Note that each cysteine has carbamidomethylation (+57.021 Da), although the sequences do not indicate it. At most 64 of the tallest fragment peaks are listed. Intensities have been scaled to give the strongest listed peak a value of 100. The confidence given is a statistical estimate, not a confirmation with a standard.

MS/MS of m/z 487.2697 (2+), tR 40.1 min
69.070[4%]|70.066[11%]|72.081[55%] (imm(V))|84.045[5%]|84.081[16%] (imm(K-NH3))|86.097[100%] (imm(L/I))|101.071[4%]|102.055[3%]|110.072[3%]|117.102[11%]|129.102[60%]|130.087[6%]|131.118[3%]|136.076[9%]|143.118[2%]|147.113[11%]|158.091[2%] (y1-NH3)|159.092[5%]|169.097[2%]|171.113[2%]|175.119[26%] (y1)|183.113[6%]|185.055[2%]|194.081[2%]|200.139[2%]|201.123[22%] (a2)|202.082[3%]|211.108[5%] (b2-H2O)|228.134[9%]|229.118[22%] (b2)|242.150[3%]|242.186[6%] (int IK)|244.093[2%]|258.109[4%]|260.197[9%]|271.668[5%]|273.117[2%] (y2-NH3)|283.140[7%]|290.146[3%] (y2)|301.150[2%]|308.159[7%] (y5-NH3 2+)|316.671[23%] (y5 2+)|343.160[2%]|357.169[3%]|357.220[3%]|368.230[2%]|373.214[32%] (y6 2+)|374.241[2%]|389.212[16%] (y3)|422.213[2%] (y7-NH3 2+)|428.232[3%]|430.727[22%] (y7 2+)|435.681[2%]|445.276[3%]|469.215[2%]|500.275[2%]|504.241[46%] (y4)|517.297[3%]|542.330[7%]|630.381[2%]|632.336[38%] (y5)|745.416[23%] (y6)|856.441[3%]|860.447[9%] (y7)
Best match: IDIKDVDR (near certain)
Modified residues: none | Formula: C41H72N12O15 | Theoretical neutral mass: 972.5240 Da | Mass error: +0.9 ppm | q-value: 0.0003 | Taxon: Segatella baroniae | Measured neutral mass: 972.525 Da | Order not fixed by the main ion series: none

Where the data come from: Organism: Segatella baroniae B14. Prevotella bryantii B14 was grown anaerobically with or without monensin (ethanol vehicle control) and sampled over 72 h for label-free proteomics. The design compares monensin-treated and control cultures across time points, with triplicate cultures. Recorded for this sample: strain: B14; material: cells; medium: M2-B. Proteolysis was carried out with trypsin. Fragmentation was carried out by HCD, with Q Exactive HF as the instrument.